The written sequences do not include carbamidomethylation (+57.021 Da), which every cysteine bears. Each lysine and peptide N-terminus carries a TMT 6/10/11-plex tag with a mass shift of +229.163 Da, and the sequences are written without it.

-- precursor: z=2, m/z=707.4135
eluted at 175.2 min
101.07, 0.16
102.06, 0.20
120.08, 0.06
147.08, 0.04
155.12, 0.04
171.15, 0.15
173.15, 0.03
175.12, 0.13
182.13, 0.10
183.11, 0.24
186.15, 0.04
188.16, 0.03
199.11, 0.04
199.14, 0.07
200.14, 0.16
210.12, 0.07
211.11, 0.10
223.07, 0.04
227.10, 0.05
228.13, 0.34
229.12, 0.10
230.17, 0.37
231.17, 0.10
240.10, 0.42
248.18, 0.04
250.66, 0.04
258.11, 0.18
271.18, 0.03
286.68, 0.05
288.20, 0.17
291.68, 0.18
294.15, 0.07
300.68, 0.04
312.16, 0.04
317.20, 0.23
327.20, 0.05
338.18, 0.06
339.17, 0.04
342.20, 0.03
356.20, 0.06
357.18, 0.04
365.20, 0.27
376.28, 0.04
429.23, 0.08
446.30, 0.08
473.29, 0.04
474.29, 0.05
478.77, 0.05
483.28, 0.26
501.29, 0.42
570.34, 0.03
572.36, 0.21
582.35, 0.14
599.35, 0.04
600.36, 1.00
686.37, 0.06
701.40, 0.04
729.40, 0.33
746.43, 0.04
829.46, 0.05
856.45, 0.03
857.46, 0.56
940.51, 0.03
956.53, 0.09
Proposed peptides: {"SPSVEQVQVVL": 0.99}
Formula: C60[13C]4H109N14[15N]O20
Intensity explained: 52%
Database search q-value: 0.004
Specificity: one end was not made by the enzyme
Order not shown by the fragments: P2-S3, Q8-V9, V10-L11
Assigned peaks:
imm(Q)	101.07
imm(E)	102.06
intact tag	230.17
y2	231.17
b1	317.20
int. VQV	327.20
int. VEQ-H2O	339.17
int. VEQ	357.18
a3	473.29
b3-H2O	483.28
b3	501.29
a4	572.36
b4-H2O	582.35
b4	600.36
a5	701.40
b5	729.40
a6	829.46
b6	857.46
b7	956.53

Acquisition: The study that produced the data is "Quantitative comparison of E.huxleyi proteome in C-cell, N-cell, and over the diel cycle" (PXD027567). Organism(s): Emiliania huxleyi. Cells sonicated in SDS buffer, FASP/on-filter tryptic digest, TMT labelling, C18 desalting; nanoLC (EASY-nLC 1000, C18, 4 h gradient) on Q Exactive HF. Proteins were digested with trypsin. Acquired on Q Exactive HF with HCD.